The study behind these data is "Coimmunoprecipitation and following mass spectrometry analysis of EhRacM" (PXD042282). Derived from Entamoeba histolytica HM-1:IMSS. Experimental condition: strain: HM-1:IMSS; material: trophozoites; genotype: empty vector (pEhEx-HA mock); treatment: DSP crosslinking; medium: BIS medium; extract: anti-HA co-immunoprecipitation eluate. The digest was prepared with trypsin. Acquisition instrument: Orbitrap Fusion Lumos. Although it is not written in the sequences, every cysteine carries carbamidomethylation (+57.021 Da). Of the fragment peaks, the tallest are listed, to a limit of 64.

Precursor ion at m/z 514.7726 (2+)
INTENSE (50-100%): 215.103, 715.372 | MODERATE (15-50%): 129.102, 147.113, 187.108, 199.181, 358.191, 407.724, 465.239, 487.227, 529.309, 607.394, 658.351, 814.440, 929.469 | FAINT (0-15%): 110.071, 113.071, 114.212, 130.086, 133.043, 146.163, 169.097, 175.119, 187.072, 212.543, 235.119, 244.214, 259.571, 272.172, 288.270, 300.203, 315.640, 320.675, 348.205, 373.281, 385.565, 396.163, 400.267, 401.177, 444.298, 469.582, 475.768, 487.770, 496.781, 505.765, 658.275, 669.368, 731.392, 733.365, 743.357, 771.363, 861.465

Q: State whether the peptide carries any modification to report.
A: No reportable modification.

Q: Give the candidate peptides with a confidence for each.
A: VDVGEEKPR (99%)

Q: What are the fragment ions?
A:
y6	715.372
b2	215.103
y7	814.440
y7²⁺	407.724
y8	929.469
a2	187.108
y6²⁺	358.191
y4	529.309
y5	658.351
y8²⁺	465.239
y1	175.119
y3	400.267
y2	272.172
prec-H2O²⁺	505.765
y5-H2O²⁺	320.675
internal GE	187.072